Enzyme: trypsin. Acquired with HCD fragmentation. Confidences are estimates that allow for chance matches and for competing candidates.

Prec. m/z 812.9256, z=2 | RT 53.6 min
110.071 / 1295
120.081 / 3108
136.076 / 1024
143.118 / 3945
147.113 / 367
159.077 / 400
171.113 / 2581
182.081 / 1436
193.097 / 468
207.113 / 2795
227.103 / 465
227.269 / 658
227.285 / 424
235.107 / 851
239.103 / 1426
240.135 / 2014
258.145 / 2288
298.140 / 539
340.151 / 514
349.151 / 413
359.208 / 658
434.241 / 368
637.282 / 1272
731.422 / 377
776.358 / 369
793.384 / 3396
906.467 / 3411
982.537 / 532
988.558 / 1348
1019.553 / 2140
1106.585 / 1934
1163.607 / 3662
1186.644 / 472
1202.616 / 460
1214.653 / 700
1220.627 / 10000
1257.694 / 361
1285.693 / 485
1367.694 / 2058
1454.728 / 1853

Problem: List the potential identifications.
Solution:
1) GLSFGGSLIRPEATGY: 99%

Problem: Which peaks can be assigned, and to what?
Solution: y1+ 182.081; y2+ 239.103; y3+ 340.151; y6+ 637.282; y7+ 793.384; y8+ 906.467; y9+ 1019.553; y10+ 1106.585; y11+ 1163.607; y12+ 1220.627; y13+ 1367.694; y14+ 1454.728; b2+ 171.113; b3+ 258.145; b10+ 988.558; b12+ 1214.653; b13+ 1285.693; y7-NH3+ 776.358; y12-H2O+ 1202.616; b3-H2O+ 240.135; a2+ 143.118; a13+ 1257.694; int. TG 159.077; int. SF-CO 207.113; int. PE 227.103; int. SF 235.107; int. PEA 298.140; int. SFGG 349.151; Imm-F 120.081; Imm-Y 136.076